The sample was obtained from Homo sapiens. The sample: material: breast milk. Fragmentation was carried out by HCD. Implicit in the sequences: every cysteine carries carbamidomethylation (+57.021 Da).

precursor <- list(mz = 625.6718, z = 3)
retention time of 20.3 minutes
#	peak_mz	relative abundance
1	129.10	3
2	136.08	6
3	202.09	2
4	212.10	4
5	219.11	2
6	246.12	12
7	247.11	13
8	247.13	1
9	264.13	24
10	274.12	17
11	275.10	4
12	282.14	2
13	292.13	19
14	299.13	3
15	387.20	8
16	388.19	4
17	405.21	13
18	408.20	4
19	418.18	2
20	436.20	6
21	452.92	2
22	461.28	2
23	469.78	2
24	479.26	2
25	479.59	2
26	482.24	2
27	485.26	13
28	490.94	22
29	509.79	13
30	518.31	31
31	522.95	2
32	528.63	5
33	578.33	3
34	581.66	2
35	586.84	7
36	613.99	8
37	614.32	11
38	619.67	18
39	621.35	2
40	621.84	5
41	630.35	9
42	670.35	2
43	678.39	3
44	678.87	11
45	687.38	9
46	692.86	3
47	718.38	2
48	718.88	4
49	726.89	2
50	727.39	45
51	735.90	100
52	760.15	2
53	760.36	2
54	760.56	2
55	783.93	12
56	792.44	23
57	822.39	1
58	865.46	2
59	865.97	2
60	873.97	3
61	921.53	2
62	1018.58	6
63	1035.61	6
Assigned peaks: 735.90 is y13++, 727.39 is y13-NH3++, 518.31 is y9++, 264.13 is a2, 792.44 is y14++, 490.94 is y13+++, 292.13 is b2, 619.67 is precursor-H2O+++, 274.12 is b2-H2O, 509.79 is y9-NH3++, 405.21 is b3, 783.93 is y14-NH3++, 687.38 is y12++, 630.35 is y11++, 387.20 is b3-H2O, 586.84 is y10++, 1035.61 is y9, 1018.58 is y9-NH3, 436.20 is internal PNSH, 136.08 is Y immonium, 528.63 is y14+++, 621.84 is y11-NH3++, 212.10 is y2-H2O, 388.19 is b3-NH3, 873.97 is y15++, 299.13 is internal PNS, 578.33 is y10-NH3++, 921.53 is y8-NH3, 865.46 is y15-NH3++, 621.35 is y11-H2O++, 469.78 is y8++, 726.89 is y13-H2O++, 822.39 is b7-H2O
Candidates, best first: {"QYLPNSHPPTVVRRPN": "secure, 99%"}
Molecular formula: C83H131N27O23 | Explained intensity: 78% | Backbone bonds with an ion: 8 of 15 | From protein: Kappa-casein (CSN3, P07498) | Neutral mass: 1873.994 Da | Residues whose order the peaks leave open: P9-N16